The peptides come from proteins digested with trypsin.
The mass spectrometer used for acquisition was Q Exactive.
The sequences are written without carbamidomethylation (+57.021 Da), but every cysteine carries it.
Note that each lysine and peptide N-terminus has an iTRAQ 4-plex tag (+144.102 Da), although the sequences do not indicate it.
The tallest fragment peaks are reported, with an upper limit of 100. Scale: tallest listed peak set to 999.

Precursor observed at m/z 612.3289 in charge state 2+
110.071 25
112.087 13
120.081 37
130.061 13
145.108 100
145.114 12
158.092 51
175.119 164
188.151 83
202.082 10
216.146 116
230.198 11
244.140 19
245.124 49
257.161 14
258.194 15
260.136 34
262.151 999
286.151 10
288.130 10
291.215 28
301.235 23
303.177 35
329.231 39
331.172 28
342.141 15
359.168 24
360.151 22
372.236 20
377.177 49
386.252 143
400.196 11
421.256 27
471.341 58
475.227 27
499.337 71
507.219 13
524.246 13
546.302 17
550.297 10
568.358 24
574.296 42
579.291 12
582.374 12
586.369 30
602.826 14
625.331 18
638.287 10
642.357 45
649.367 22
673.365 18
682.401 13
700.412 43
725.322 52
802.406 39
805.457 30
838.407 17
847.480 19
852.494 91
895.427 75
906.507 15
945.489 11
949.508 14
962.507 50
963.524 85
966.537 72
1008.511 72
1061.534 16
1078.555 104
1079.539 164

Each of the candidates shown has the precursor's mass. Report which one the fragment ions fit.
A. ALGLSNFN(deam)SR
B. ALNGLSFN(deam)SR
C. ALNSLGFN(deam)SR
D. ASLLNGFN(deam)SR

Pick A, ALGLSNFN(deam)SR. Matched b and y ions by option: 17 for A, 11 for B, 11 for C and 10 for D.

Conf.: very strong, 99%
What each peak is:
immonium R-NH3 112.087
immonium F 120.081
whole tag 145.108
y1-NH3 158.092
y1 175.119
a1 188.151
SN internal 202.082
b1 216.146
y2-H2O 244.140
y2-NH3 245.124
y2 262.151
a2 301.235
b2 329.231
y3-H2O 359.168
y3-NH3 360.151
y3 377.177
b3 386.252
a4 471.341
b4 499.337
y4-NH3 507.219
y4 524.246
b5-H2O 568.358
b5 586.369
y5 638.287
b6-H2O 682.401
b6 700.412
y6 725.322
y7 838.407
b7 847.480
y8 895.427
b8-NH3 945.489
b8 962.507
y9 1008.511